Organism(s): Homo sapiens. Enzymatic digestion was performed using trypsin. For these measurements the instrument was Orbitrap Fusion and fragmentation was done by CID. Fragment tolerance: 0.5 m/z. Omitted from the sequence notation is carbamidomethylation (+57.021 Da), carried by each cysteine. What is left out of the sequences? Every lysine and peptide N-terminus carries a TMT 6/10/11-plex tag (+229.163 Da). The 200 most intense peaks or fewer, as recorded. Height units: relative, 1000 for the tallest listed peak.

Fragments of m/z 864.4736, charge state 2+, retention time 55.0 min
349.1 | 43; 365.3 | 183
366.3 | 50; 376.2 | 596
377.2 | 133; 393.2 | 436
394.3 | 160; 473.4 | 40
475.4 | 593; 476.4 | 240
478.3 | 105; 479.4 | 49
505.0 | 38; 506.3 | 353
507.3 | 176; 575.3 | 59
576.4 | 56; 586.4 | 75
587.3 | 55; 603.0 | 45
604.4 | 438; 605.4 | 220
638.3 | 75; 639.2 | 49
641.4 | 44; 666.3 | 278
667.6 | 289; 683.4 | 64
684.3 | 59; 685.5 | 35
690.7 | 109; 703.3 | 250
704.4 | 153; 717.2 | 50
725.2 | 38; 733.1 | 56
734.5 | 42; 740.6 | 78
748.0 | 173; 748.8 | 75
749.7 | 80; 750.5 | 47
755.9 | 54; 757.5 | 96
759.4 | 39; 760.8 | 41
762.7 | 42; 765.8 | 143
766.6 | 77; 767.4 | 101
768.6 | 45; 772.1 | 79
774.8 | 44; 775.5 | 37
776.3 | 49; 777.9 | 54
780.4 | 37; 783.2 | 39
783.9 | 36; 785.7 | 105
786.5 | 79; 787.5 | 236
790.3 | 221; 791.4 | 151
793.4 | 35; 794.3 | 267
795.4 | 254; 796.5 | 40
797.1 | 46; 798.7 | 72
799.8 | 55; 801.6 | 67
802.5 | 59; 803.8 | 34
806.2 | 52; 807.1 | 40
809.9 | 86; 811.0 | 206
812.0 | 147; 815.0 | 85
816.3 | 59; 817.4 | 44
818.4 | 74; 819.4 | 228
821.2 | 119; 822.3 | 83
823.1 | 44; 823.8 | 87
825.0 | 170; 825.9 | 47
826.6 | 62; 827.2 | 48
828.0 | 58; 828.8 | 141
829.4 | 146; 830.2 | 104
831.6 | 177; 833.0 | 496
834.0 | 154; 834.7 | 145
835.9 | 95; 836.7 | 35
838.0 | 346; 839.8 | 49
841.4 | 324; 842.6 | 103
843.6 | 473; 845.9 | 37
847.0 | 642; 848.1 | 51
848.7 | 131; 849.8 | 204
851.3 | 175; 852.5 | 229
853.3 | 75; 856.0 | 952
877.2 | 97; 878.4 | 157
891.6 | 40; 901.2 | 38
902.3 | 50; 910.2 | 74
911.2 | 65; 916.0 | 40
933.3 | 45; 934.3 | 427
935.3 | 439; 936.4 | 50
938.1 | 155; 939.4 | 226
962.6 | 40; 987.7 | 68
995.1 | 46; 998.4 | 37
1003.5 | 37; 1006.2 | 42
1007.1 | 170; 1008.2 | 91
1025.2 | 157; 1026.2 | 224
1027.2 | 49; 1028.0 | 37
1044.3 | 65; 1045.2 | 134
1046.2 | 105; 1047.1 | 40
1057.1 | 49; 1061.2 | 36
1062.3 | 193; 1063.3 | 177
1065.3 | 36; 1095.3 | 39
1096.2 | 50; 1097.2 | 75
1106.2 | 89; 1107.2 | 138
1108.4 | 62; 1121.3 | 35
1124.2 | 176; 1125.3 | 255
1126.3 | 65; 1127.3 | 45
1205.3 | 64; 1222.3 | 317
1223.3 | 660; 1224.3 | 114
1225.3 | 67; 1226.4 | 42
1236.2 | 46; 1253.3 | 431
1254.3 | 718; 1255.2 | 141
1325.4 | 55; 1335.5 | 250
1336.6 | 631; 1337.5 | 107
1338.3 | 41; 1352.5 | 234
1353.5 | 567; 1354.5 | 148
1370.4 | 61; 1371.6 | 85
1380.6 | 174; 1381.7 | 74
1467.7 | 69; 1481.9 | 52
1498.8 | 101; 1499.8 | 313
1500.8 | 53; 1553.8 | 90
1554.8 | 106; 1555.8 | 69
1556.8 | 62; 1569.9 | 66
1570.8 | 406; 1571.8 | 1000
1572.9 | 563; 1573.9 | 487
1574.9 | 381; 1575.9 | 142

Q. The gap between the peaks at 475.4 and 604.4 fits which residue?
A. The residue mass of glutamate (E) is 129.0, which matches the gap of 129.0.

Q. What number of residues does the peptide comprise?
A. Residue count: 11.

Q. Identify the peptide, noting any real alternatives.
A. YLCQGSSVEVK
How sure: 0.99
Next best: none found

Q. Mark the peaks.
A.
365.3,a1
376.2,y1
377.2,y1 isotope
393.2,b1
394.3,b1 isotope
475.4,y2
476.4,y2 isotope
478.3,a2
506.3,b2
586.4,y3-H2O
604.4,y3
605.4,y3 isotope
638.3,a3
666.3,b3
703.3,y4
776.3,b4-H2O
790.3,y5
794.3,b4
851.3,b5
934.3,y7
1222.3,y9
1335.5,y10 or b10-NH3
1352.5,b10

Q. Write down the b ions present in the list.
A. b1, b2, b3, b4, b5 and b10.